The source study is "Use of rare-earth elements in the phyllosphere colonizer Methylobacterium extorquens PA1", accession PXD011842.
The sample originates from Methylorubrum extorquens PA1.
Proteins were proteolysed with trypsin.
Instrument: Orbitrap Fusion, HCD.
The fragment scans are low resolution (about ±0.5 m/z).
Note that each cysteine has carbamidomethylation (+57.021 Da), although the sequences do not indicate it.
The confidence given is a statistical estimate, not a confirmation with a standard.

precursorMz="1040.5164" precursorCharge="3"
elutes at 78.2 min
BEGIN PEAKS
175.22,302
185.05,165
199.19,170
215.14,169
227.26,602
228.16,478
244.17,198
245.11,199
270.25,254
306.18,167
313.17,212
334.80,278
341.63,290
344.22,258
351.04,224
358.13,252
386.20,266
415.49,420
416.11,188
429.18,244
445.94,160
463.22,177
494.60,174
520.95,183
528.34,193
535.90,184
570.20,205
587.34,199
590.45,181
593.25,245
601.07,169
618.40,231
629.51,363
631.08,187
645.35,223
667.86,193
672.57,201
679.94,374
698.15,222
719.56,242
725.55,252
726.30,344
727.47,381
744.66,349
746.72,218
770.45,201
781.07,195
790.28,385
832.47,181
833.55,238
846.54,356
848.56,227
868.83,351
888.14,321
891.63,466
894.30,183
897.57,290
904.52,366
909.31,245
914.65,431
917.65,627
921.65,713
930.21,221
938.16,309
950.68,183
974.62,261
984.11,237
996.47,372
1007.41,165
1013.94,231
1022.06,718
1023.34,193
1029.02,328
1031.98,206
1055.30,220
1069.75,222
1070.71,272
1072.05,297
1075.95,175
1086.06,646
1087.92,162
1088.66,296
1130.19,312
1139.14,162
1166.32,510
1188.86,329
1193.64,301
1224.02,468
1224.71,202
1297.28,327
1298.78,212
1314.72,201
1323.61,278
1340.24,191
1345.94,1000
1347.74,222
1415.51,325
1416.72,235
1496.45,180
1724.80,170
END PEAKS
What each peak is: none made
Putative peptide: unassigned